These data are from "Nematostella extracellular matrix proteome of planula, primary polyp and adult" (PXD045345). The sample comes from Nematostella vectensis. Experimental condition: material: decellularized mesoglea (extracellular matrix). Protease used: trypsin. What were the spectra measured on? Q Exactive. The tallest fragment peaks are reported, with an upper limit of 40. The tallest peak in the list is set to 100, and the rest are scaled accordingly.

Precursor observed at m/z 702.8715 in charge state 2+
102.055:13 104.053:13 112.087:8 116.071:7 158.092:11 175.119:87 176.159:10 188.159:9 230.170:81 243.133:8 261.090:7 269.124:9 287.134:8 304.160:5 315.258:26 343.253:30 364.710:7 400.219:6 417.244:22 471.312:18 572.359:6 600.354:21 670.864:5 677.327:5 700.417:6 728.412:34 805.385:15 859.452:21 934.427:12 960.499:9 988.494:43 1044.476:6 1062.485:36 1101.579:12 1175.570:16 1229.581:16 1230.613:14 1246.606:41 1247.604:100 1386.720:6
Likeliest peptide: [TMT6plex]-IQEQMELER
ID confidence: almost certain, 99%
PTMs: a TMT 6/10/11-plex tag on the N-terminus; Calculated monoisotopic mass: 1403.7282 Da; Precursor error: +0.2 ppm; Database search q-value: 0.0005; From protein: Uncharacterized protein (NEMVEDRAFT_v1g171362, A7SJR5); Protein's organism: Nematostella vectensis; Order taken from the database: none
Peak assignments: 102.055 is immonium E | 104.053 is immonium M | 112.087 is immonium R-NH3 | 158.092 is y_1-NH3 | 175.119 is y_1 | 230.170 is whole tag | 243.133 is int EL | 261.090 is int ME | 287.134 is y_2-NH3 | 304.160 is y_2 | 315.258 is a_1 | 343.253 is b_1 | 400.219 is y_3-NH3 | 417.244 is y_3 | 471.312 is b_2 | 572.359 is a_3 | 600.354 is b_3 | 677.327 is y_5 | 700.417 is a_4 | 728.412 is b_4 | 805.385 is y_6 | 859.452 is b_5 | 934.427 is y_7 | 960.499 is a_6 | 988.494 is b_6 | 1044.476 is y_8-H2O | 1062.485 is y_8 | 1101.579 is b_7 | 1230.613 is b_8